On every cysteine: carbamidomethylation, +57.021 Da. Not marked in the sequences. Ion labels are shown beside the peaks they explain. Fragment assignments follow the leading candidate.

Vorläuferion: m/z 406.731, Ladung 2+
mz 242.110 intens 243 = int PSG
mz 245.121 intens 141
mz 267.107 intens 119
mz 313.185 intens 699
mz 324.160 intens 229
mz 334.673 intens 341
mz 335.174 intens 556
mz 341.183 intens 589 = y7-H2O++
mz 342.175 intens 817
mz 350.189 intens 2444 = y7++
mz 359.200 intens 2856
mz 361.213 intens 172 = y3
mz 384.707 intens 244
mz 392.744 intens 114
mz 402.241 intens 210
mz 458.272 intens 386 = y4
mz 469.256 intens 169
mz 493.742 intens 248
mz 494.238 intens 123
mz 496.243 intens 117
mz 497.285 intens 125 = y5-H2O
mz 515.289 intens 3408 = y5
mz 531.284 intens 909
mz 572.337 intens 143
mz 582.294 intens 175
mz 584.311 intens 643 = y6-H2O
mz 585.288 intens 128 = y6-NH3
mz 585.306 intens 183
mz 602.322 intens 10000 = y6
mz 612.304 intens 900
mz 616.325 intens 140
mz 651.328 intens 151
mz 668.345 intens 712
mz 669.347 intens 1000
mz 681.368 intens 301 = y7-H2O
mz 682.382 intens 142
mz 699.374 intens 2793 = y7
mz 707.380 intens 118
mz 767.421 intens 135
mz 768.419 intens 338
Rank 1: LPSGPSVR
Confidence: 99%
Modifications: none
Chemical formula: C35H61N11O11
Matched intensity: 64%
Backbone bonds with an ion: 5 of 7
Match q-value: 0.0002
From protein: NADH dehydrogenase [ubiquinone] 1 subunit C1, mitochondrial (NDUFC1, O43677)
Species: Homo sapiens
Order taken from the database: S6-R8

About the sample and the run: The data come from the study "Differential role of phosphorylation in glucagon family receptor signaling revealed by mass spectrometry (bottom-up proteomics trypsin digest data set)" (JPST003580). The sample was sourced from Homo sapiens. Sample details: strain: FreeStyle 293-F; material: cells; treatment: vehicle (DMSO); time: 10 min. The digestion used trypsin.